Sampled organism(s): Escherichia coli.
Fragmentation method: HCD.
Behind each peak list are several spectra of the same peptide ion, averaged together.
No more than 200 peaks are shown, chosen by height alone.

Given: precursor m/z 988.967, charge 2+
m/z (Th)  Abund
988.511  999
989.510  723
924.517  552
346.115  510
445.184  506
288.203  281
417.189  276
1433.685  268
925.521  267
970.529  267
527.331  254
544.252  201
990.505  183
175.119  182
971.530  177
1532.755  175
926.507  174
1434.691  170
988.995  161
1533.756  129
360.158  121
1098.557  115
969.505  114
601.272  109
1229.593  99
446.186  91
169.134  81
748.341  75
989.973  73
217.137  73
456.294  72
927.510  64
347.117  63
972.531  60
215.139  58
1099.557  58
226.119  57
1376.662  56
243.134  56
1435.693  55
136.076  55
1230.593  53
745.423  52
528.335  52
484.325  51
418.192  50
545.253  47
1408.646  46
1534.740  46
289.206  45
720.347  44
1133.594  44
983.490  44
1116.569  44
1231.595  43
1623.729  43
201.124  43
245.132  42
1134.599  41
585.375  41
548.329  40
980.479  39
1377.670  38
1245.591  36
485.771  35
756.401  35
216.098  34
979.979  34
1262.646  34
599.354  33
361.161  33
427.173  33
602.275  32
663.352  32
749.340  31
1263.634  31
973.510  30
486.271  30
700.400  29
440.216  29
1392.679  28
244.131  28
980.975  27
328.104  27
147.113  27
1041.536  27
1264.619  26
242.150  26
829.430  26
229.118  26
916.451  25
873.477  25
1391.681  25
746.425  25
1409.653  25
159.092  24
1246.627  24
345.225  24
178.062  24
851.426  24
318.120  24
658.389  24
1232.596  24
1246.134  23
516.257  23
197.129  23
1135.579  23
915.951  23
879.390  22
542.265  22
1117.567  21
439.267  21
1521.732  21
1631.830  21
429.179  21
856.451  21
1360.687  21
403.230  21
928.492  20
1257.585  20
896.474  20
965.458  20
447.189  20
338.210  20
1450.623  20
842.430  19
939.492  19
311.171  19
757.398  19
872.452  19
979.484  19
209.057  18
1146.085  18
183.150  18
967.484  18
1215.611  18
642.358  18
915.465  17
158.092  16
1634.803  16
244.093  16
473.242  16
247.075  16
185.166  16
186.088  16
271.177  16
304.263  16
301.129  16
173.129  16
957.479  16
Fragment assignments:
175.119  y_1
288.203  y_2
456.294  y_4
527.331  y_5
642.358  y_6
756.401  y_7
926.507  y_9
1041.536  y_10
1098.557  y_11
1229.593  y_12
1376.662  y_13
1433.685  y_14
1532.755  y_15
1631.830  y_16
209.057  b_2
346.115  b_3
445.184  b_4
544.252  b_5
601.272  b_6
748.341  b_7
879.390  b_8
1450.623  b_14
158.092  y_1-NH3
271.177  y_2-NH3
439.267  y_4-NH3
328.104  b_3-H2O
427.173  b_4-H2O
318.120  a_3
417.189  a_4
516.257  a_5
720.347  a_7
403.230  internal-VVGF
289.206  y_2 iso1
347.117  b_3 iso1
418.192  a_4 iso1
446.186  b_4 iso1
447.189  b_4 iso2
528.335  y_5 iso1
545.253  b_5 iso1
602.275  b_6 iso1
749.340  b_7 iso1
757.398  y_7 iso1
927.510  y_9 iso1
1099.557  y_11 iso1
1230.593  y_12 iso1
1231.595  y_12 iso2
1232.596  y_12 iso3
1377.670  y_13 iso1
1434.691  y_14 iso1
1435.693  y_14 iso2
1533.756  y_15 iso1
1534.740  y_15 iso2
Putative IDs:
  EGHVVGFMGDGINDAPALR and a sodium ion in place of a proton (+21.982 Da), position not fixed by the fragments (98%)
Protein's organism: Escherichia coli